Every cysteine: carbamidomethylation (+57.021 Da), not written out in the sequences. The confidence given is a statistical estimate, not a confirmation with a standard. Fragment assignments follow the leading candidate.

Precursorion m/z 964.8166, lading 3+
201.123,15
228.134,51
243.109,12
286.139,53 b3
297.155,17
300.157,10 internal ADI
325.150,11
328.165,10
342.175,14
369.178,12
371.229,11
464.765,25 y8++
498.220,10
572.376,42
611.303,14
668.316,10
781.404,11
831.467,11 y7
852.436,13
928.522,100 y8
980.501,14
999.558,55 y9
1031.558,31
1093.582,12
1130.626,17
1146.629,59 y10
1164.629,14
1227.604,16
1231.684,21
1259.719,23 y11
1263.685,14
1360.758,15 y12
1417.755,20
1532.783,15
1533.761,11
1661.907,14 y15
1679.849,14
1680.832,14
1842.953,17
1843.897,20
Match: VADIADM[+15.9949]LQEEGPFTLFAPTNEALKR (90%)
Chemical formula: C128H202N32O42S
Theoretical neutral mass: 2891.4375 Da
Mass error: -3.3 ppm
Matched intensity: 42%
Backbone bonds with an ion: 8 of 25
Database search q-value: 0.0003
Measured neutral mass: 2891.428 Da
Order not fixed by the main ion series: V1-D3, I4-E11, G12-F14, T20-R26
Probable co-eluting peptide: QRNSYGGFSSTQDTVVALQALSMFGAR (3+), giving y6 668.316, y7 781.404, y8 852.436, y9 980.501, y10 1093.582, y12 1263.685

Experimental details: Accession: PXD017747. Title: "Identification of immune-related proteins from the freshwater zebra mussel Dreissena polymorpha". The sample was sourced from Dreissena polymorpha. Peptides were produced with trypsin as the protease. The instrument was Q Exactive HF.